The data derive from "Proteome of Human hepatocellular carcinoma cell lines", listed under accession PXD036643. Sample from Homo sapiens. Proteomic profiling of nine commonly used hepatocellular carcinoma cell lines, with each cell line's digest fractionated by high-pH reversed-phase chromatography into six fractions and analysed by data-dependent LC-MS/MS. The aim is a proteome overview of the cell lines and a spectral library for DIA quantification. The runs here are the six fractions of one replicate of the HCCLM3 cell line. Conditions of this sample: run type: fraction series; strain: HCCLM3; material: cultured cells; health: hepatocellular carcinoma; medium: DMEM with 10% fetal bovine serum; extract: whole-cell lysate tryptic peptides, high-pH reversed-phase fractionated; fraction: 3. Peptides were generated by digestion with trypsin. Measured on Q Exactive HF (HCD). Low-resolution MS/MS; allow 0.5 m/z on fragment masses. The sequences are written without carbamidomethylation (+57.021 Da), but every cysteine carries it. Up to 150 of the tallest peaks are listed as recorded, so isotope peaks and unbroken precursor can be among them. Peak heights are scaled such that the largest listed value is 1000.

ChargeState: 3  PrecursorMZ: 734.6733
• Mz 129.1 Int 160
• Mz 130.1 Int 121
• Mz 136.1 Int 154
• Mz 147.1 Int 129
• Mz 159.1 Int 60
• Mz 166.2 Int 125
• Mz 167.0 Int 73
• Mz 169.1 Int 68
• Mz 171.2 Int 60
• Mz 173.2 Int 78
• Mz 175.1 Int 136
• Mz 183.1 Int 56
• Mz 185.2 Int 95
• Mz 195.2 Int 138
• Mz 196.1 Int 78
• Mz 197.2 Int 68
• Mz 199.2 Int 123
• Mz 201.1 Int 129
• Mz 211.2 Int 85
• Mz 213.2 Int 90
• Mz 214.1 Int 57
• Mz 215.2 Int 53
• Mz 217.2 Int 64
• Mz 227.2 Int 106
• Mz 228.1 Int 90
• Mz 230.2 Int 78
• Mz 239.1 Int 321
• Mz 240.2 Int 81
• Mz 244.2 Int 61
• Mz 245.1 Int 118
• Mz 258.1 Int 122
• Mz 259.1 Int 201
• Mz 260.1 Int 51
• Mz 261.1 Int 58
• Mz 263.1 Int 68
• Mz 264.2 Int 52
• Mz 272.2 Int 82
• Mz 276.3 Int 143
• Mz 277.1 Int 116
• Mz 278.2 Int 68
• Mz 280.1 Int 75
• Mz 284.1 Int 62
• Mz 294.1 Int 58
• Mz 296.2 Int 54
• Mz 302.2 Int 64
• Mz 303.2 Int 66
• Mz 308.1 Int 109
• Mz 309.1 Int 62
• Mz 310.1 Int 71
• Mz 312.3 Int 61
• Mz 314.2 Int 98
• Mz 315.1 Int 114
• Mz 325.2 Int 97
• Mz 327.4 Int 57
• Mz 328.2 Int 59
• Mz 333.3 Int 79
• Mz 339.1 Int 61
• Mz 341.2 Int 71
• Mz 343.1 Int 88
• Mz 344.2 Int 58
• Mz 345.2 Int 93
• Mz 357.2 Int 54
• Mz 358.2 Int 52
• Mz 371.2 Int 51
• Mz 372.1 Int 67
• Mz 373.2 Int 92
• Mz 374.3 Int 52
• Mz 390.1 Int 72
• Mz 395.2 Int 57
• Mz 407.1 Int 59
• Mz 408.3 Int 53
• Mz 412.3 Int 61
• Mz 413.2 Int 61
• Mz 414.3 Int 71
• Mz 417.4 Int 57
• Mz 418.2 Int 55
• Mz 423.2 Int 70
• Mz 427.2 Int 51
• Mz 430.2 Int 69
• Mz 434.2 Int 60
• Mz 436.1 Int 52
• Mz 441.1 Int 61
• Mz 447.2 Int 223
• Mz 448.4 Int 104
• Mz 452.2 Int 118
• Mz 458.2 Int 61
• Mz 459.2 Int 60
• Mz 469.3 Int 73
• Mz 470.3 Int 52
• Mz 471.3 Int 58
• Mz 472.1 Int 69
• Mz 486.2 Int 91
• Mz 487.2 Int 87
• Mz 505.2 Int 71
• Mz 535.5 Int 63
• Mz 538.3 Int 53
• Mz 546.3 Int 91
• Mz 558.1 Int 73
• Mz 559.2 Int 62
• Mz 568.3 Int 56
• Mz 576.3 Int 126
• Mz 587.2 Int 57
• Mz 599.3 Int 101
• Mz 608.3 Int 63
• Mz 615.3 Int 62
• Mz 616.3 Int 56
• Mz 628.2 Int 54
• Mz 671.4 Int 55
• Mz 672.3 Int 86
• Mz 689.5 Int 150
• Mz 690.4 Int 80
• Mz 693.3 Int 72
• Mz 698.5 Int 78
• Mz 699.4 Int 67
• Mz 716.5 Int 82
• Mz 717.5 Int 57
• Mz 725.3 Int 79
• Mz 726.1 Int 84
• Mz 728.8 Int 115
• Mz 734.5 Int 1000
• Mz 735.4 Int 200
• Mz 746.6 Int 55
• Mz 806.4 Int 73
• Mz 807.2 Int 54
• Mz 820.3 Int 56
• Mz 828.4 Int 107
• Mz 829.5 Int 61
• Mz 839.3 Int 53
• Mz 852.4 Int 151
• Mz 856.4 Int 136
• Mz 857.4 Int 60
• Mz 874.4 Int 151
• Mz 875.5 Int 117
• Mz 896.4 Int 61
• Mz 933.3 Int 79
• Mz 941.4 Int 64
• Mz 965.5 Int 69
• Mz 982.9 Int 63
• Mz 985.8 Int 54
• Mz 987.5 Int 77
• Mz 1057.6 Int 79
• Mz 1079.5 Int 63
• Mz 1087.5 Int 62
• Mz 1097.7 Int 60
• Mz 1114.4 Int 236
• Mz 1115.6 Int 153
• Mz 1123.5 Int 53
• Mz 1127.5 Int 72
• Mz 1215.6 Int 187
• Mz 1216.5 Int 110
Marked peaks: 147.1 y1 +K | 276.3 y2 +E | 390.1 y3 +N | 447.2 y4 +G | 546.3 y5 +V | 693.3 y6 +F | 806.4 y7 +L | 1057.6 y10 +GGD[Cation:Na] | 1114.4 y11 +G | 1215.6 y12 +T | 608.3 y12^2+ | 239.1 b2 +HT | 452.2 b4 +VN | 615.3 b5 +Y | 308.1 b5^2+ | 672.3 b6 +G | 874.4 b8 +SD | 987.5 b9 +L | 129.1 y1-H2O | 430.2 y4-NH3 | 434.2 b4-H2O | 856.4 b8-H2O | 211.2 a2 | 728.8 prec-H2O^3+ | 136.1 Imm-Y | 1115.6 y11 isotope | 1216.5 y12 isotope
Proposed peptide: HTVNYGSDLTGGGDLFVGNEK plus a sodium ion in place of a proton (+21.982 Da), site not determined
Match confidence: 90%
Taxon: Homo sapiens
Precursor neutral mass: 2200.998 Da